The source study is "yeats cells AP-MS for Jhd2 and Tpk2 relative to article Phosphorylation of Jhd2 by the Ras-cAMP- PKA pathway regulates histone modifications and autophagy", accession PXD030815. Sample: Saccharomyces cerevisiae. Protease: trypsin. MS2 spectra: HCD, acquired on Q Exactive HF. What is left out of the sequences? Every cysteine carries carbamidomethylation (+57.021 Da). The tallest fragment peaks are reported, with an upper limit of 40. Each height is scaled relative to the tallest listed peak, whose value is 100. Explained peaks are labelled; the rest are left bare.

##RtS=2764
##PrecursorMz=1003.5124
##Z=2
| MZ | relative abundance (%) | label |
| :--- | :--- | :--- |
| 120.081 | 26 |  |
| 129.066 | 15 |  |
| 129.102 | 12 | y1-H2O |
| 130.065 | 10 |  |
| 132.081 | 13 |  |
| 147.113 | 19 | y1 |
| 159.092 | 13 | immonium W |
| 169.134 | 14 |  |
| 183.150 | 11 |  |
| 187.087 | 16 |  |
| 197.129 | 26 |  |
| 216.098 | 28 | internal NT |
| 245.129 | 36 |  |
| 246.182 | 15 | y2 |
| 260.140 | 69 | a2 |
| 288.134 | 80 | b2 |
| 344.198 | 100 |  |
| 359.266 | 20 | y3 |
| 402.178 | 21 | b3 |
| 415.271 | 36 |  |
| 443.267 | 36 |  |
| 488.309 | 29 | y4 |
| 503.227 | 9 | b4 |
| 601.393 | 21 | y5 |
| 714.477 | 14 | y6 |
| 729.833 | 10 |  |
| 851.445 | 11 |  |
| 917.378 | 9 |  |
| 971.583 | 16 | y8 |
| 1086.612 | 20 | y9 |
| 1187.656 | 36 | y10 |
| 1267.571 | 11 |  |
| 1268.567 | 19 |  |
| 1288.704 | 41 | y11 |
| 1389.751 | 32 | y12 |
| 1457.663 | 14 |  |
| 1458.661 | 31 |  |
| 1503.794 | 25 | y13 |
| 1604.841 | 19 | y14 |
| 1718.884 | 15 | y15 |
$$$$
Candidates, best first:
1) TWNTNTTTDEQLLELVK, 90%
Share of listed intensity explained: 56%
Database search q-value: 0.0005
Observed mass: 2005.010 Da
Residues the ladder does not order: T1-W2, E10-Q11